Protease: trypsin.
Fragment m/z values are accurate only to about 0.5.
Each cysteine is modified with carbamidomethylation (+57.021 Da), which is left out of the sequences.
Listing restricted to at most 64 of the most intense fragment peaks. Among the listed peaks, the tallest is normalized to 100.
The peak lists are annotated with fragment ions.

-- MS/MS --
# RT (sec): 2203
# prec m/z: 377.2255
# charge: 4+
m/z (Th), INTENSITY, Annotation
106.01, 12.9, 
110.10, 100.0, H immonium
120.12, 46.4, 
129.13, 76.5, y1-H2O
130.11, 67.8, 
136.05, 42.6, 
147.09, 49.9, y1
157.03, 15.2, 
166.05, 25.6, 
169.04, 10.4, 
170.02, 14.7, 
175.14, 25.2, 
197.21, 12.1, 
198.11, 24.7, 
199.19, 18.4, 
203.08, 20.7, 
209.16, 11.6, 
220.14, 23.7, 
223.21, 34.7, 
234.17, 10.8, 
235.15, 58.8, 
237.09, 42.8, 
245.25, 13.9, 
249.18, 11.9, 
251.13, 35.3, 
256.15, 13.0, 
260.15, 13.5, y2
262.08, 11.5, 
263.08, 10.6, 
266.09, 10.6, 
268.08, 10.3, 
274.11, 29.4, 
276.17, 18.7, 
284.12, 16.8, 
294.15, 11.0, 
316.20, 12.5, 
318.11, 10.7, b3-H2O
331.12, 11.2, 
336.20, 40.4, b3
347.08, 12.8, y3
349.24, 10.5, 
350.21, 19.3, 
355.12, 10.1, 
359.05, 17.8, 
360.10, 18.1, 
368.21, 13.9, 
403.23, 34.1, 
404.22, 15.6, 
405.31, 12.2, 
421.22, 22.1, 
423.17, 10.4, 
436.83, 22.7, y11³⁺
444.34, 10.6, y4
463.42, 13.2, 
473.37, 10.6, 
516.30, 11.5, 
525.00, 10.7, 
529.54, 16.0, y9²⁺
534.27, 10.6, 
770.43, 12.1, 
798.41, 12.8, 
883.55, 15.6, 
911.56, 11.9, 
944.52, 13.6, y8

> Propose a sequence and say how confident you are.
VVHIIQSREPSLK
Certainty: almost certain, 99%

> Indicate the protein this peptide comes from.
Bromodomain-containing protein 4 (Brd4, Q9ESU6), residues 634 to 646.

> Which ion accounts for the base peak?
The annotation at m/z 110.10 is H immonium, which stands for the immonium ion of histidine.

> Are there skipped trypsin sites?
1 missed: after R8.

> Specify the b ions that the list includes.
b3.